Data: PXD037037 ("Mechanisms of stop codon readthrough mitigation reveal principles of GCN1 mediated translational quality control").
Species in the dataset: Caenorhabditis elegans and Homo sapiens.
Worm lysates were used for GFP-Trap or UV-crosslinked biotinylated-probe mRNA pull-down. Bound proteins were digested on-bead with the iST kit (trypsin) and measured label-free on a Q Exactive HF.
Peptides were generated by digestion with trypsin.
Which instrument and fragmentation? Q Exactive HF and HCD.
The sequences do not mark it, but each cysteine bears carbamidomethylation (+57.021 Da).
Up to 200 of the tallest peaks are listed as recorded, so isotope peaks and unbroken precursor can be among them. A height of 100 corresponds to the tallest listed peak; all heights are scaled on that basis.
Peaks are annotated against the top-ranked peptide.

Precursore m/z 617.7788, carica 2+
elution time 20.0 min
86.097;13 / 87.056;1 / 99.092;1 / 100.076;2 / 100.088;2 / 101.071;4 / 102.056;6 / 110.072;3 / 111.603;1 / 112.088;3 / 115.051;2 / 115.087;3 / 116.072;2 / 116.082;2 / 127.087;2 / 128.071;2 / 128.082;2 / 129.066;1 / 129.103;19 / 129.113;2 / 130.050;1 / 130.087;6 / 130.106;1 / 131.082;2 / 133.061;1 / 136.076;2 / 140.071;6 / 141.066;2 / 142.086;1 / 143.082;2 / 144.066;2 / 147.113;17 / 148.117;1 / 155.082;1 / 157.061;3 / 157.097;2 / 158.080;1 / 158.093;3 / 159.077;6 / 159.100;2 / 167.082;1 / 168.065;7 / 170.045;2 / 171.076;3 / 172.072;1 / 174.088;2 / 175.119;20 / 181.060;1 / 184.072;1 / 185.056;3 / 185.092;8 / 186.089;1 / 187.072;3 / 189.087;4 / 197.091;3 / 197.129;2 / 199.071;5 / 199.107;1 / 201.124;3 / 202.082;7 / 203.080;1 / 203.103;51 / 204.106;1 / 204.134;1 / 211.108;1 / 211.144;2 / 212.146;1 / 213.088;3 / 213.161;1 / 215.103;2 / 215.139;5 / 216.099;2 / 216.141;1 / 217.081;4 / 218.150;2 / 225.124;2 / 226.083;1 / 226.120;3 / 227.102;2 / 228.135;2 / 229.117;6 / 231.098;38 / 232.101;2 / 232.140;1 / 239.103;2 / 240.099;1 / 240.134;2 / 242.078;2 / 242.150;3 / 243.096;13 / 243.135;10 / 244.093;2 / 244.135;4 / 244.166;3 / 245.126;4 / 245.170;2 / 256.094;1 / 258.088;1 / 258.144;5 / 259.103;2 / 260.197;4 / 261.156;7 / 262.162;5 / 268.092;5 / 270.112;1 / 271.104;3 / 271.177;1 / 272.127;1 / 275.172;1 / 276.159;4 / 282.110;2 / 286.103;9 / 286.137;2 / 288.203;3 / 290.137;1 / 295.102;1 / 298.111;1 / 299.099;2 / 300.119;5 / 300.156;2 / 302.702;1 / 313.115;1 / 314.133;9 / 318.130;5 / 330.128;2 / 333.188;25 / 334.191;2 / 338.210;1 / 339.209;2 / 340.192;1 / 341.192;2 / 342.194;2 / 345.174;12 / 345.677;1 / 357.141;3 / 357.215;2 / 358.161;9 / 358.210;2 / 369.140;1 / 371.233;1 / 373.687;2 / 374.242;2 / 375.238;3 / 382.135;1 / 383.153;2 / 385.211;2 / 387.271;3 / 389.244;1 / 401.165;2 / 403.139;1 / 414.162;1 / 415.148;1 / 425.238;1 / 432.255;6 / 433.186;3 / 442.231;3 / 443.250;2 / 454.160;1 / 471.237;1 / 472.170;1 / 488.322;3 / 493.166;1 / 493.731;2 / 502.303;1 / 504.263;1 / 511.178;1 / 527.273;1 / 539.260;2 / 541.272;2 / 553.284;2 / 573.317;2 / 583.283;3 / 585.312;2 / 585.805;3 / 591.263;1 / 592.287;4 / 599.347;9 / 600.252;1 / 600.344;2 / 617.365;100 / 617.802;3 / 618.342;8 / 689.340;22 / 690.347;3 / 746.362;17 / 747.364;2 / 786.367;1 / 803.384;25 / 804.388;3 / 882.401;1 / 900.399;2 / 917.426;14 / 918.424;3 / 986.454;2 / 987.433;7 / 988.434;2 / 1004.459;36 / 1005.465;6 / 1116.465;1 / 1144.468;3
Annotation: 175.119 = y1+ +R; 333.188 = y3+ +GT; 432.255 = y4+ +V; 592.287 = y5+ +C; 689.340 = y6+ +P; 345.174 = y6++; 746.362 = y7+ +G; 373.687 = y7++; 803.384 = y8+ +G; 917.426 = y9+ +N; 1004.459 = y10+ +S; 231.098 = b2+ +TE; 318.130 = b3+ +S; 158.093 = y1-NH3+; 900.399 = y9-NH3+; 986.454 = y10-H2O+; 987.433 = y10-NH3+; 493.731 = y10-H2O++; 1116.465 = y11-NH3+; 213.088 = b2-H2O+; 300.119 = b3-H2O+; 414.162 = b4-H2O+; 415.148 = b4-NH3+; 472.170 = b5-NH3+; 203.103 = a2+; 290.137 = a3+; 115.051 = int(GG); 127.087 = int(GP-CO); 129.103 = int(VG-CO); 131.082 = int(GT-CO); 141.066 = int(GT-H2O); 155.082 = int(GP); 157.097 = int(VG); 159.077 = int(GT); 172.072 = int(NG); 174.088 = int(SN-CO); 184.072 = int(SN-H2O); 189.087 = int(ES-CO); 199.071 = int(ES-H2O); 202.082 = int(SN); 217.081 = int(ES); 240.134 = int(VGT-H2O); 258.088 = int(PC); 258.144 = int(VGT); 259.103 = int(SNG); 87.056 = Imm-N; 102.056 = Imm-E; 112.088 = Imm-R-NH3; 129.113 = Imm-R; 204.106 = a2+ iso1; 232.101 = b2+ iso1; 334.191 = y3+ iso1; 345.677 = y6++ iso1; 690.347 = y6+ iso1; 747.364 = y7+ iso1; 804.388 = y8+ iso1; 918.424 = y9+ iso1; 988.434 = y10-NH3+ iso1; 1005.465 = y10+ iso1
Leading candidate: TESNGGPCVGTR, probability 99%
Mods: only the fixed ones | Monoisotopic mass: 1233.5408 Da | Share of listed intensity explained: 46% | Bonds covered: 9 of 11 | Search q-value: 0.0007 | Precursor neutral mass: 1233.543 Da